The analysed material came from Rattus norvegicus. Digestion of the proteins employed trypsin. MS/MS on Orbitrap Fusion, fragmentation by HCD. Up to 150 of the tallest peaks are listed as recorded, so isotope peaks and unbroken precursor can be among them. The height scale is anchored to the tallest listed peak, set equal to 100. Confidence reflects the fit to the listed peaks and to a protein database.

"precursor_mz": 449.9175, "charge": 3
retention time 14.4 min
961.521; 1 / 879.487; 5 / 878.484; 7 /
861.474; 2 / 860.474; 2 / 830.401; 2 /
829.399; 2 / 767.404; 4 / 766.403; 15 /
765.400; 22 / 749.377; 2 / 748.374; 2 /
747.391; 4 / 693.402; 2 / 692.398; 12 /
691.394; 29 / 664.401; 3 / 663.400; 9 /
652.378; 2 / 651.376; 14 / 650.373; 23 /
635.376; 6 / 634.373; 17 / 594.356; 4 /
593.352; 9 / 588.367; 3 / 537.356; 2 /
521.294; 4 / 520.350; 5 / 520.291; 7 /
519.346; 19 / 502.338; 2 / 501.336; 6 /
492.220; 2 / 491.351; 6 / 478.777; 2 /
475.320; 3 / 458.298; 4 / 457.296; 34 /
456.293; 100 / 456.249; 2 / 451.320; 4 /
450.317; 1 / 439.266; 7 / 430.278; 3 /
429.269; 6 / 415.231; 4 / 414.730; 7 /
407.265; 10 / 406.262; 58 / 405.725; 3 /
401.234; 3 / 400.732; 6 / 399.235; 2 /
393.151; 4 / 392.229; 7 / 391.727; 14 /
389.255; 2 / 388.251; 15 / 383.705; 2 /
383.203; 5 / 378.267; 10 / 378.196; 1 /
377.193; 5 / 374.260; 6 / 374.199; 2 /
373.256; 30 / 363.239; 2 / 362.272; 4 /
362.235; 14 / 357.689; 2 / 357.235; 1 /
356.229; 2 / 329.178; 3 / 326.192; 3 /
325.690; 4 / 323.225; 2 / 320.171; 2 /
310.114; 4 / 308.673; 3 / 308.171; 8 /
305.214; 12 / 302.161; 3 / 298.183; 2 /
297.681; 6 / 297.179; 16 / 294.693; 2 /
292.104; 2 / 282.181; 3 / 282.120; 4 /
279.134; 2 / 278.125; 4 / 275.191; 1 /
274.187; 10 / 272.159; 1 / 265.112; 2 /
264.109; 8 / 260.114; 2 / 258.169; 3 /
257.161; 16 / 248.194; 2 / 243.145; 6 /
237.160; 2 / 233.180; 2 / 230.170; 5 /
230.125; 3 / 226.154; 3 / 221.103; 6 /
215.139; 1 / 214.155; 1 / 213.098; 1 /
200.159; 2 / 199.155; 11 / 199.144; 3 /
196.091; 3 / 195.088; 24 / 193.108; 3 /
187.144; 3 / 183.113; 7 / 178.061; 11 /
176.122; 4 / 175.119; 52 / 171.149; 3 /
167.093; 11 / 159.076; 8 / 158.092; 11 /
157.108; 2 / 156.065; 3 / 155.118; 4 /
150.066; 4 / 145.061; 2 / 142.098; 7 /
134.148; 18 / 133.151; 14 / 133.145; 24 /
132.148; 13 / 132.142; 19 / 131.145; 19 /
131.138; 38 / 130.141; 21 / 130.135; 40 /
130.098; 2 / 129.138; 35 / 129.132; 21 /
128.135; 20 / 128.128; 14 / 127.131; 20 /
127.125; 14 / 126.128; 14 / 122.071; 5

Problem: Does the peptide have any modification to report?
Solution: Yes. To be listed: a TMTpro tag on the N-terminus and oxidation on M6.

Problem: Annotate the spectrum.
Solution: 175.119 y(1) +R, 274.187 y(2) +V, 373.256 y(3) +V, 520.291 y(4) +M(+15.99), 329.178 y(5)^2+ +H, 357.689 y(6)^2+ +G, 829.399 y(7) +D, 406.262 b(1) +(+304.21)-T, 519.346 b(2) +L, 634.373 b(3) +D, 691.394 b(4) +G, 414.730 b(5)^2+ +H, 157.108 y(1)-H2O, 158.092 y(1)-NH3, 257.161 y(2)-NH3, 356.229 y(3)-NH3, 456.293 y(4)-CH4SO, 593.352 y(5)-CH4SO, 297.179 y(5)-CH4SO^2+, 650.373 y(6)-CH4SO, 325.690 y(6)-CH4SO^2+, 765.400 y(7)-CH4SO, 878.484 y(8)-CH4SO, 501.336 b(2)-H2O, 405.725 b(5)-H2O^2+, 378.267 a(1), 491.351 a(2), 663.400 a(4), 310.114 int(DGH), 305.214 cleaved tag, 126.128 tag reporter, 127.125 tag reporter, 127.131 tag reporter, 128.128 tag reporter, 128.135 tag reporter, 129.132 tag reporter, 129.138 tag reporter, 130.135 tag reporter, 130.141 tag reporter, 131.138 tag reporter, 131.145 tag reporter, 132.142 tag reporter, 132.148 tag reporter, 133.145 tag reporter, 133.151 tag reporter, 134.148 tag reporter, 176.122 y(1) iso1, 275.191 y(2) iso1, 297.681 y(5)-CH4SO^2+ iso1, 298.183 y(5)-CH4SO^2+ iso2, 326.192 y(6)-CH4SO^2+ iso1, 374.260 y(3) iso1, 407.265 b(1) iso1, 415.231 b(5)^2+ iso1, 457.296 y(4)-CH4SO iso1, 458.298 y(4)-CH4SO iso2, 502.338 b(2)-H2O iso1, 520.350 b(2) iso1, 521.294 y(4) iso1, 594.356 y(5)-CH4SO iso1, 635.376 b(3) iso1, 651.376 y(6)-CH4SO iso1, 652.378 y(6)-CH4SO iso2, 664.401 a(4) iso1, 692.398 b(4) iso1, 693.402 b(4) iso2, 766.403 y(7)-CH4SO iso1, 767.404 y(7)-CH4SO iso2, 879.487 y(8)-CH4SO iso1

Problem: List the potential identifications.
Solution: (+304.21)-TLDGHM(+15.99)VVR
Posterior probability: 0.99

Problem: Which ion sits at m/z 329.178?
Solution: At m/z 329.178 the ion is y(5)^2+, which denotes the last 5 residues (HMVVR), charge 2+.

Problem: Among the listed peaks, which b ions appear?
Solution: b1, b2, b3, b4 and b5.

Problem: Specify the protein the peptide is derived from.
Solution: Neural cell adhesion molecule 1 (Ncam1, P13596), residues 365 to 373.